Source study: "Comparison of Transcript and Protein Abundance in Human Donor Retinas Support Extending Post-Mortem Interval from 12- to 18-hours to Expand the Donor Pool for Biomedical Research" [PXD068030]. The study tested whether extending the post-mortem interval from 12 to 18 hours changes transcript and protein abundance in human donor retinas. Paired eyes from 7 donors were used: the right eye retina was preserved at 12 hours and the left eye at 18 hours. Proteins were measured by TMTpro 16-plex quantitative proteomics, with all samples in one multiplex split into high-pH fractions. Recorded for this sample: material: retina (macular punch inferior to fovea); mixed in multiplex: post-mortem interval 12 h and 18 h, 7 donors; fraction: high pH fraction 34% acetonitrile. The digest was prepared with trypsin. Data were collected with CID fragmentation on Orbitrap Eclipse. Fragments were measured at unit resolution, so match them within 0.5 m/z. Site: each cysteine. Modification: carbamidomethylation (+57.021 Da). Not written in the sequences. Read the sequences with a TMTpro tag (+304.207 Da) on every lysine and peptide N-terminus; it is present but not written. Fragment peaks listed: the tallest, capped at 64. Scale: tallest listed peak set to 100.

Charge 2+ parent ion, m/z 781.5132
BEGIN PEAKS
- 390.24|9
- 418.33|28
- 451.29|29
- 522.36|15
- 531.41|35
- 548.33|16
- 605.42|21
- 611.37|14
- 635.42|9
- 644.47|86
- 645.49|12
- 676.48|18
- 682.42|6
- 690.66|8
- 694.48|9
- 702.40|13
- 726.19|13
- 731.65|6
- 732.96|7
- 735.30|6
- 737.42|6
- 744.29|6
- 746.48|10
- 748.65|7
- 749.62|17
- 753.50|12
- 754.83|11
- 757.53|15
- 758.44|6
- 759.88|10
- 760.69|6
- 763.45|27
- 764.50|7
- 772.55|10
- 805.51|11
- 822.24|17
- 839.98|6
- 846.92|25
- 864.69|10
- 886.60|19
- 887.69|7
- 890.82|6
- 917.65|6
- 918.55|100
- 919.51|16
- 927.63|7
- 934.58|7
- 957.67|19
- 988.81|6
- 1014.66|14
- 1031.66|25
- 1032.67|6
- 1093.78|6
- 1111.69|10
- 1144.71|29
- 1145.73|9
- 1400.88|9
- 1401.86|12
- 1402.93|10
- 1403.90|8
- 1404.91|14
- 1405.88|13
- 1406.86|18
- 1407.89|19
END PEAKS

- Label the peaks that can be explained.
  918.55 → y6
644.47 → b3
531.41 → b2
451.29 → y1
1144.71 → y8
418.33 → b1
1031.66 → y7
605.42 → y3
886.60 → b5
957.67 → b6
676.48 → y4
548.33 → y2
919.51 → y6+i
757.53 → b4
1014.66 → b7
645.49 → b3+i
805.51 → y5
772.55 → precursor-H2O²⁺
1111.69 → b8
1145.73 → y8+i
390.24 → a1
887.69 → b5+i
1032.67 → y7+i
758.44 → b4+i
1093.78 → b8-H2O

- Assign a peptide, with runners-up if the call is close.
  ILLLEAGPK, 95%

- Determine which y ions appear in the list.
  y1, y2, y3, y4, y5, y6, y7 and y8.

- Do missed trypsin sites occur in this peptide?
  None were missed.

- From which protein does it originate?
  Ubiquinone biosynthesis monooxygenase COQ6, mitochondrial (COQ6, Q9Y2Z9), residues 65 to 73.